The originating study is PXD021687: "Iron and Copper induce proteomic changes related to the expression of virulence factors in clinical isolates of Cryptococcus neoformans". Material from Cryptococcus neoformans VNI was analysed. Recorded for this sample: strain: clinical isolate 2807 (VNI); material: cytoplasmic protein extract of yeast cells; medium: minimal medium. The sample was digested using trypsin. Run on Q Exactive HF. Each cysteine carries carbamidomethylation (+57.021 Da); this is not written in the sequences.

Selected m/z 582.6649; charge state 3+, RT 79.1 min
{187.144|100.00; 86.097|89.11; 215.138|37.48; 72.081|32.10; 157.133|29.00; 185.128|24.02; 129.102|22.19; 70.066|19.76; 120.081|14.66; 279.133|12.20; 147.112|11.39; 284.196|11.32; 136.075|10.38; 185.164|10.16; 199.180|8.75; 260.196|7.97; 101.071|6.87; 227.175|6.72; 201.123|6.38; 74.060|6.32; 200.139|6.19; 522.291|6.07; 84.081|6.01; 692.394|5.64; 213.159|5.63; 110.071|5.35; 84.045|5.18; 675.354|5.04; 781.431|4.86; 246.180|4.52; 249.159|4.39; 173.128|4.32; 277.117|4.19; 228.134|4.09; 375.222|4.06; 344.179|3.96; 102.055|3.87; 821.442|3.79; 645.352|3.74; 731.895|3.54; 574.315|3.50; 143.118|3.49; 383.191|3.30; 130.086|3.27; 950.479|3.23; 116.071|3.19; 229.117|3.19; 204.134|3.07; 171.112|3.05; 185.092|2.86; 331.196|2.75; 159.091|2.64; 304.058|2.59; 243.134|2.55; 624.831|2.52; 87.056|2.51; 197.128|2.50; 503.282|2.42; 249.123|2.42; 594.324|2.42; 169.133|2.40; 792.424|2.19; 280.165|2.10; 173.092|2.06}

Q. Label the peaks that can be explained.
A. y1 +K 147.112, y1 2+ 74.060, y2 +I 260.196, y3 +D 375.222, y5 +GA 503.282, y6 +A 574.315, y7 +A 645.352, y8 +F 792.424, y13 2+ 624.831, y14 2+ +T 675.354, y15 2+ +I 731.895, y16 2+ +V 781.431, b2 +AI 185.128, b3 +V 284.196, y1-H2O 129.102, y1-NH3 130.086, a2 157.133, internal IV-CO 185.164, internal IT-CO 187.144, internal IT-H2O 197.128, internal DI-CO 201.123, internal IV 213.159, internal IT 215.138, internal DI 229.117, V immonium 72.081, K-NH3 immonium 84.081, L/I immonium 86.097, F immonium 120.081

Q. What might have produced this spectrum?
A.
* AIVITGGDKVFAAGADIK	secure

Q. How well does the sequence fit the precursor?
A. Using the theoretical m/z of 582.6647, one obtains an error of +0.3 ppm.

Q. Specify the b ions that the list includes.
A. b2 and b3.

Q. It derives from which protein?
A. Probable enoyl-CoA hydratase, mitochondrial (CNAG_04531, J9VZQ9), residues 76 to 93.